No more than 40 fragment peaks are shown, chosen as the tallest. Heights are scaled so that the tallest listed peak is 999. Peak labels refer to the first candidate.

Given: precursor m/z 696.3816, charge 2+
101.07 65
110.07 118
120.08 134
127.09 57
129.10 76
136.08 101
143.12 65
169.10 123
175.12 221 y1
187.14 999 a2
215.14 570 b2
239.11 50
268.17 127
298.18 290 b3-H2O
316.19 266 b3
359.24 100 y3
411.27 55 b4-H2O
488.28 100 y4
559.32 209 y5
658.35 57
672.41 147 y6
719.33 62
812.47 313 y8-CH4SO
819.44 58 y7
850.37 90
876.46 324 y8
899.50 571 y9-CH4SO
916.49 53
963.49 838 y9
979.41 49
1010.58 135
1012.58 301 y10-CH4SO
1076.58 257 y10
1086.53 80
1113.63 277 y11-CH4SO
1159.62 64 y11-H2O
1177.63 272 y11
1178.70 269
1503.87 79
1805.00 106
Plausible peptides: {"TLTLSGM(ox)LAEAIR": "99%"}
Elemental formula: C59H106N16O20S; Explained intensity: 77%; Protein: Ribose-phosphate pyrophosphokinase (prs, A0A0P8J226); Residues: 289-301; Measured neutral mass: 1390.749 Da; Residues the ladder does not order: T1-L2, A11-I12

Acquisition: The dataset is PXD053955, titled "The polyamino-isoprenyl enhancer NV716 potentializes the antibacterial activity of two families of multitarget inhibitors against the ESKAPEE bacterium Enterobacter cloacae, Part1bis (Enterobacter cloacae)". Sampled organism(s): Enterobacter cloacae. Conditions of this sample: strain: ATCC 23355; material: cell lysate; extract: streptavidin enrichment of click-labelled proteins. Digestion was done with trypsin. MS instrument: Q Exactive Plus. These are deconvoluted peaks, so an ion of higher charge, the precursor included, can appear at its 1+ m/z.